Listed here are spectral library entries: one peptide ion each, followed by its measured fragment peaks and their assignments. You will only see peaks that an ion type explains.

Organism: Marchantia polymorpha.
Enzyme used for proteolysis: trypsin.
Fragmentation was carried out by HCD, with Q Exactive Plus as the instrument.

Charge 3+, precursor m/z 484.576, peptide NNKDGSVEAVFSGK
102.06 49 immonium E
120.08 62 immonium F
129.10 66 y1-H2O
147.11 34 y1
204.13 34 y2
291.17 71 y3
292.13 22 FSG internal
438.23 100 y4
537.30 44 y5
598.25 20 b6-H2O
599.25 15 b6-NH3
608.34 77 y6
616.27 35 b6
715.33 17 b7
719.37 28 y7-H2O
737.38 49 y7
Assignment confidence: 0.99

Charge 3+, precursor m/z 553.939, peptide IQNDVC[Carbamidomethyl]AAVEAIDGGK
101.07 16 immonium Q
102.06 16 immonium E
129.10 23 y1-H2O
130.09 12 y1-NH3
133.04 54 immonium C(cam)
147.11 18 y1
201.12 26 VE-CO internal
229.12 30 VE internal
242.15 25 b2
261.15 65 y3
271.65 12 y6-H2O++
300.15 21 AVE internal
376.18 57 y4
471.22 21 b4
489.27 35 y5
560.30 63 y6
570.29 21 b5
671.34 22 y7-H2O
689.34 100 y7
788.41 58 y8
801.35 14 b7
859.45 27 y9
Assignment confidence: 0.99

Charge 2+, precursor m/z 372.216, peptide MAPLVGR
104.05 25 immonium M
175.09 46 a2
175.12 19 y1
183.15 32 PL-CO internal
203.08 16 b2
211.14 19 PL internal
232.14 8 y2
271.18 100 y5++
331.21 48 y3
444.29 43 y4
541.34 78 y5
612.38 10 y6
Assignment confidence: 0.99